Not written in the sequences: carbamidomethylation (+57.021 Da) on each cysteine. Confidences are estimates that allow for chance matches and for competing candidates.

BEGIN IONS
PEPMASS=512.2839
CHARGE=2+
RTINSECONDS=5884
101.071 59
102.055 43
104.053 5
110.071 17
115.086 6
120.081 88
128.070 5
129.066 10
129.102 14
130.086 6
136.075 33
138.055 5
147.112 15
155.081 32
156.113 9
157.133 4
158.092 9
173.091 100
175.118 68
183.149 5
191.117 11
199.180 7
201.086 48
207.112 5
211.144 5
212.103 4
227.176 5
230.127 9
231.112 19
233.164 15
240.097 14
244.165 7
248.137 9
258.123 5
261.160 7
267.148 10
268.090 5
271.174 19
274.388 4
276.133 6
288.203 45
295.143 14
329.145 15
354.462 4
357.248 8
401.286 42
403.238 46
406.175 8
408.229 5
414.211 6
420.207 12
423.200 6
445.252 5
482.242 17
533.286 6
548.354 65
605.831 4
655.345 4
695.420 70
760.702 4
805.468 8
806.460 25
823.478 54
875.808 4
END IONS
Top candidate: AEQFFILR
How sure: 0.99
Close rivals: none
Precursor error: -1.6 ppm; Bond coverage: 6 of 7; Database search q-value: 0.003; Precursor neutral mass: 1022.553 Da
Matched peaks:
- a2, 173.091
- immonium F, 120.081
- y5, 695.420
- y1, 175.118
- y4, 548.354
- immonium Q, 101.071
- y6, 823.478
- b2, 201.086
- y2, 288.203
- immonium E, 102.055
- y3, 401.286
- y6-NH3, 806.460
- y2-NH3, 271.174
- b3, 329.145
- internal FI-CO, 233.164
- internal FF, 295.143
- internal FF-CO, 267.148
- internal QF-CO, 248.137
- y1-NH3, 158.092
- internal FI, 261.160
- internal IL-CO, 199.180
- internal QFF, 423.200
- internal QF, 276.133
- internal IL, 227.176
- internal FFI, 408.229

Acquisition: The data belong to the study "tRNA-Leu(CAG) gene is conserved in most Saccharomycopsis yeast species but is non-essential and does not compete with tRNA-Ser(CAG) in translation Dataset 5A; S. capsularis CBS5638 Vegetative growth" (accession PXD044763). Sample origin: Saccharomycopsis capsularis. Conditions of this sample: strain: CBS5638; material: cells; time: 3 days (vegetative growth); medium: YPD agar. The protease used was trypsin. Acquisition details: instrument Q Exactive, fragmentation HCD.